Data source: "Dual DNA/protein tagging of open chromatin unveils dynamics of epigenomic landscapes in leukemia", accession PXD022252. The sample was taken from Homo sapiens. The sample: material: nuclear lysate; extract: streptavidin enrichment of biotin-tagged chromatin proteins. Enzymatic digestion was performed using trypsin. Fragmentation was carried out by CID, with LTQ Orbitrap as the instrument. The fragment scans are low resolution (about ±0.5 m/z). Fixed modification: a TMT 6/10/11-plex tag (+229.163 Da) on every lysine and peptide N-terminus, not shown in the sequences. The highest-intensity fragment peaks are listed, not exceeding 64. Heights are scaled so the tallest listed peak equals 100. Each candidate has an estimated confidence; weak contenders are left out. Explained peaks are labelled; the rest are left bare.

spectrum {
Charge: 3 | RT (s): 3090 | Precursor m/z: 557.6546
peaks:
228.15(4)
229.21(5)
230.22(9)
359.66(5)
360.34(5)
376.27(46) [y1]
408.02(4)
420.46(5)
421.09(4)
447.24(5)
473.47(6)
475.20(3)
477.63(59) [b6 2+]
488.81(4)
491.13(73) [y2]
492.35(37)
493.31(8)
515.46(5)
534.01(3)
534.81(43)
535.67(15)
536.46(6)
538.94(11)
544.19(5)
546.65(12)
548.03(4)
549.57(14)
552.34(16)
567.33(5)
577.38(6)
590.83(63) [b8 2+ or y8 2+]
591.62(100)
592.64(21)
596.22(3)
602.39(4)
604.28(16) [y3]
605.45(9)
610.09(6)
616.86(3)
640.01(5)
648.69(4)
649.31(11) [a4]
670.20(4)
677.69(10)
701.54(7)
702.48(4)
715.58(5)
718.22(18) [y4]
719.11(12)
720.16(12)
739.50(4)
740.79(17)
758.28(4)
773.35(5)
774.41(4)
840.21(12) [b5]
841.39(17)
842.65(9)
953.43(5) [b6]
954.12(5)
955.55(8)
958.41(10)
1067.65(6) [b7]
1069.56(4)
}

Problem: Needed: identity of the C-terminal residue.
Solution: K (lysine).

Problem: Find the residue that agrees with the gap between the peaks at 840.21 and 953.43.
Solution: The two peaks differ by 113.22; this matches leucine or isoleucine (L/I), residue mass 113.08.

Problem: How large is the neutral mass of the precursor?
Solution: 1669.942 Da = 3 × (m/z − 1.00728).

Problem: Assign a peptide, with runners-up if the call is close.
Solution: VYGQYLNLDK
Reliability: 0.99

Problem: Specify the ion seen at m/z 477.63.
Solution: The signal at m/z 477.63 corresponds to b6 2+, namely the first 6 residues (VYGQYL), charge 2+.